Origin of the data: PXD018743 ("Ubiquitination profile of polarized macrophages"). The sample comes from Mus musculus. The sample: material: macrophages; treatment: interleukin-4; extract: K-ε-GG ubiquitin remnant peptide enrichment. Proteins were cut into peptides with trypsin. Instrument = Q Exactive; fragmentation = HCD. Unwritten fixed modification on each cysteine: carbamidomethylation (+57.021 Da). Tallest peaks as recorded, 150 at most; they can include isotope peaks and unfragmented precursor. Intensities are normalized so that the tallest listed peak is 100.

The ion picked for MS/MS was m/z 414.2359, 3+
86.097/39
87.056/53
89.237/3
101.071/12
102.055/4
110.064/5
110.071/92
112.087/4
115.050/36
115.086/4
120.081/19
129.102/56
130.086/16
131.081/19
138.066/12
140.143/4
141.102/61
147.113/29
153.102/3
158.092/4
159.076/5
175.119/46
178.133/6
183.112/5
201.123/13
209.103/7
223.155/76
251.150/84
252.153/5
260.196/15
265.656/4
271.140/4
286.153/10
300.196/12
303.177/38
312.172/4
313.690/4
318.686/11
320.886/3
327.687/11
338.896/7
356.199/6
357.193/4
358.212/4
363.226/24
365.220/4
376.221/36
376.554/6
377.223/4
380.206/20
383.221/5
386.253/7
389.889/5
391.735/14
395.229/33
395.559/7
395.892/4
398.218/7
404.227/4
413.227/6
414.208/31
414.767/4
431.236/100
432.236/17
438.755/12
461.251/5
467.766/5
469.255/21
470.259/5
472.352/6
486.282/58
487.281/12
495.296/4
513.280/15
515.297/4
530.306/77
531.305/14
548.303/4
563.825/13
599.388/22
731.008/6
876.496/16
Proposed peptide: HIFAK(+114.04)VQQR (very high, 99%)
Chemical formula: C55H89N19O14 | Calculated mass: 1239.6836 Da | Precursor mass error: +1.8 ppm | Intensity explained: 49% | Cleavages seen: 7 of 8 | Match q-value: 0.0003 | From protein: SWI/SNF-related matrix-associated actin-dependent regulator of chromatin subfamily D member 2 (Smarcd2, Q99JR8) | Species: Mus musculus | Neutral mass: 1239.686 Da
Annotated peaks:
86.097 → Imm-L/I
101.071 → Imm-Q
110.071 → Imm-H
112.087 → Imm-R-NH3
120.081 → Imm-F
158.092 → y1-NH3
175.119 → y1
223.155 → a2
251.150 → b2
252.153 → b2 13C
265.656 → y4^2
286.153 → y2-NH3
303.177 → y2
356.199 → b5^2
380.206 → b3-H2O
398.218 → b3
413.227 → y3-H2O
431.236 → y3
432.236 → y3 13C
461.251 → b7-NH3^2
469.255 → b4
470.259 → b4 13C
513.280 → y4-NH3
530.306 → y4
531.305 → y4 13C